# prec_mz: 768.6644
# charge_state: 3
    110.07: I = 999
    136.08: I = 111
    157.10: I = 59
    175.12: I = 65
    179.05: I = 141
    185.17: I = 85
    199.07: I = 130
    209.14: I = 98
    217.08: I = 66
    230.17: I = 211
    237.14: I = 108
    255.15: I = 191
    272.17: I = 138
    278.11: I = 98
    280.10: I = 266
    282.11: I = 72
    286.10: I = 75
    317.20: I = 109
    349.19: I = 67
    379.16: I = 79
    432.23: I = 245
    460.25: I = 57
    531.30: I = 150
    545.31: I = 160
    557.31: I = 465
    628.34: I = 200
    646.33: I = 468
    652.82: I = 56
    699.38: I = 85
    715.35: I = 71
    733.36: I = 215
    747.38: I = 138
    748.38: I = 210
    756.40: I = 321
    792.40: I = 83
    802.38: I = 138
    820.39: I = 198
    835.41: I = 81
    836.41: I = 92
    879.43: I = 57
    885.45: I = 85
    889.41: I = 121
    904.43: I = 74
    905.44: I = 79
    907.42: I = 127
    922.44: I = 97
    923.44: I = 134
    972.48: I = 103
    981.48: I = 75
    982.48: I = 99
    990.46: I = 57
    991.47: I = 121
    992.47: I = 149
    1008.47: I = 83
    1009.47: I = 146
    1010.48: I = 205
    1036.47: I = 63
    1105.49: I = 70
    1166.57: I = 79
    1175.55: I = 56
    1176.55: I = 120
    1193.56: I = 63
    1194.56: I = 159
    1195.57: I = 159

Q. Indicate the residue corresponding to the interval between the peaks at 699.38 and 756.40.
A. That is a gap of 57.02, so it matches glycine (G) (residue mass 57.02).

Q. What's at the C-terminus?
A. R, that is, arginine.

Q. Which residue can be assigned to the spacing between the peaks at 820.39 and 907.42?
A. Peak-to-peak difference 87.03; matches serine (S), residue mass 87.03.

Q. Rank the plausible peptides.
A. [TMT6plex]-SDVDSSSES[Phospho]ESEGAAPSTPR (highly likely, 90%) or [TMT6plex]-SDVDSSSESES[Phospho]EGAAPSTPR (less likely, 10%)
Localization is not certain.

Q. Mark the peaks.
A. 646.33 is b4 | 557.31 is y5 | 756.40 is y8 | 432.23 is b2 | 733.36 is b5 | 230.17 is whole tag | 628.34 is y6 | 820.39 is b6 | 255.15 is y2-NH3 | 531.30 is b3 | 272.17 is y2 | 802.38 is b6-H2O | 199.07 is internal SE-H2O | 907.42 is b7 | 889.41 is b7-H2O | 317.20 is b1 | 972.48 is y10 | 699.38 is y7 | 885.45 is y9 | 792.40 is a6 | 1008.47 is a8 | 715.35 is b5-H2O | 1105.49 is b9-H3PO4 | 217.08 is internal SE | 175.12 is y1 | 1036.47 is b8 | 460.25 is y4 | 879.43 is a7

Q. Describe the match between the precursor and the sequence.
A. With a calculated m/z of 768.6620, the error comes to +3.1 ppm.

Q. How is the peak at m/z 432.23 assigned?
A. m/z 432.23 is identified as b2, representing the first 2 residues (SD), charge 1+.